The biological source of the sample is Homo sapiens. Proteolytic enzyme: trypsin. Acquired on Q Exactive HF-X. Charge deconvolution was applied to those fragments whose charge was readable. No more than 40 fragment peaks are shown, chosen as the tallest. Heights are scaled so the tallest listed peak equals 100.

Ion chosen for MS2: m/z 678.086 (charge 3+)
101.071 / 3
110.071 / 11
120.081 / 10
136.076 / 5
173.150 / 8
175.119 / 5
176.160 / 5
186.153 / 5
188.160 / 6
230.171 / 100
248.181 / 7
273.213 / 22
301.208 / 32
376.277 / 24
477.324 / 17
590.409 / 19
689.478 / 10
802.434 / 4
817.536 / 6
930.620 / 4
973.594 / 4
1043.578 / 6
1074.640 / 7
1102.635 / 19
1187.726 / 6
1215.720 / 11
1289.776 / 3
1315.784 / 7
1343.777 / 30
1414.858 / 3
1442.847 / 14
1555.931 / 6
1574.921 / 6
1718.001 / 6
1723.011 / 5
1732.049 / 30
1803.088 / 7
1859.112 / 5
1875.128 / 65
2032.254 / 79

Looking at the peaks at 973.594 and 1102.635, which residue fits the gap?
The match is glutamate (E): gap 129.041, residue mass 129.043.

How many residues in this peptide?
It contains 12 residues.

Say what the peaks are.
101.07 imm. Q | 230.17 cleaved tag | 273.21 a1 | 301.21 b1 | 376.28 y1 | 477.32 y2 | 590.41 y3 | 689.48 y4 | 802.43 int(PSMK(+229.16)E) | 817.54 y5 | 930.62 y6 | 973.59 b5 | 1074.64 a6 | 1102.64 b6 | 1187.73 a7 | 1215.72 b7 | 1315.78 a8 | 1343.78 b8 | 1414.86 a9 | 1442.85 b9 | 1555.93 b10 | 1732.05 y11 | 2032.25 p

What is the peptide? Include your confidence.
(+229.16)-APSMK(+229.16)ELQVLTK(+229.16) 0.99

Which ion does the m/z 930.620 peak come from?
mz=930.620; ion=y6; description=the last 6 residues (LQVLTK), charge 1+